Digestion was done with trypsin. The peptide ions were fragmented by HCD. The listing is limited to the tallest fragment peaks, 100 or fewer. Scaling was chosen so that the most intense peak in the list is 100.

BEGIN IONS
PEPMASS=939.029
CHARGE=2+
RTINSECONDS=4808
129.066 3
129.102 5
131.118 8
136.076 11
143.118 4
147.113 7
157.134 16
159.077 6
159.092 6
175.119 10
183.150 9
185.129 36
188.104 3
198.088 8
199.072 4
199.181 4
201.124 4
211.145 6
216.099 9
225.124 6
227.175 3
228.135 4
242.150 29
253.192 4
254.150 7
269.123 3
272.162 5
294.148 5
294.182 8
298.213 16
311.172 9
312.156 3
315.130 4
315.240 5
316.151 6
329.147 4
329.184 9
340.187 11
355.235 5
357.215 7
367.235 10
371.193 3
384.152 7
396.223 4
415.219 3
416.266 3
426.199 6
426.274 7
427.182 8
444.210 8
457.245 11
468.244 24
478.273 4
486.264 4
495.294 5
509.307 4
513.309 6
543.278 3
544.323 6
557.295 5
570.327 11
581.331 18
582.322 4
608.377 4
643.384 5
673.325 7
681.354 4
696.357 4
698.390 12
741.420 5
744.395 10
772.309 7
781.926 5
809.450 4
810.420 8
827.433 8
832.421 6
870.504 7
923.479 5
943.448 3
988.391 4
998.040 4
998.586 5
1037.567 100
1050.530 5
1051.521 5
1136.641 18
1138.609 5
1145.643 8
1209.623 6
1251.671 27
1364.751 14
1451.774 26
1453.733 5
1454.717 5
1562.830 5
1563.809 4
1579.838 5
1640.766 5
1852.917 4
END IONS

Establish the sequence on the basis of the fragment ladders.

A precursor at m/z 939.029 with charge 2+ means a neutral mass of 1876.043 Da.

With water plus a proton (19.018) as the starting point, the y ladder from the C-terminus reads:
y1 147.113: +128.095 = K
y2 294.182: +147.069 = F
y3 457.245: +163.063 = Y
y4 570.327: +113.082 = L/I
y5 698.390: +128.063 = Q
y6 827.433: +129.043 = E
y8 1037.567: +210.134 = a gap that could be L/I + P
y9 1136.641: +99.074 = V
y10 1251.671: +115.030 = D
y11 1364.751: +113.080 = L/I
y12 1451.774: +87.023 = S
y13 1579.838: +128.064 = Q
The last y ion falls 297.21 short of MH+, which corresponds to a gap, left open

b ions read from the N-terminal end; the starting point is a proton (1.007):
b2 185.129: +184.122 = a gap that could be A + L/I
b3 298.213: +113.084 = L/I
b4 426.274: +128.061 = Q
b5 513.309: +87.035 = S
b7 741.420: +228.111 = a gap that could be D + L/I, or E + V, or M + P

That gives [184.122]LQSLDV[210.134]EQLYFK; these steps do not settle the rest. I and L are not distinguished.

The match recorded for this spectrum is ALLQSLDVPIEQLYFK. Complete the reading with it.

AL weighs 184.121, for the gap of 184.122.
PI weighs 210.137, for the gap of 210.134.
Its calculated mass is 1876.035 Da, and the precursor gives 1876.043.

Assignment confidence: 0.99
Ion assignments:
129.10,y1-H2O
136.08,imm Y
147.11,y1
157.13,a2
183.15,internal PI-CO
185.13,b2
188.10,internal QS-CO
198.09,internal QS-H2O
199.18,internal LL-CO
201.12,internal SL
211.15,internal PI
216.10,internal QS
227.18,internal LL
242.15,internal LQ
294.18,y2
298.21,b3
311.17,internal LQS-H2O
312.16,internal DVP
316.15,internal SLD
329.18,internal LQS
340.19,internal PIE
355.24,internal LLQ
371.19,internal IEQ
415.22,internal SLDV
426.27,b4
444.21,internal QSLD
457.25,y3
468.24,internal PIEQ
495.29,b5-H2O
513.31,b5
570.33,y4
581.33,internal PIEQL
608.38,b6-H2O
681.35,y5-NH3
698.39,y5
741.42,b7
744.40,internal PIEQLY
827.43,y6
923.48,y7-NH3
1037.57,y8
1136.64,y9
1251.67,y10
1364.75,y11
1451.77,y12
1562.83,y13-NH3
1579.84,y13
Probable second peptide in the scan: MQDPNWSEQADEQLFQNIVQLQR/3 at m/z 939.79, with y1 175.12, y3 416.27, y4 544.32, b6 772.31, b8 988.39, y9 1145.64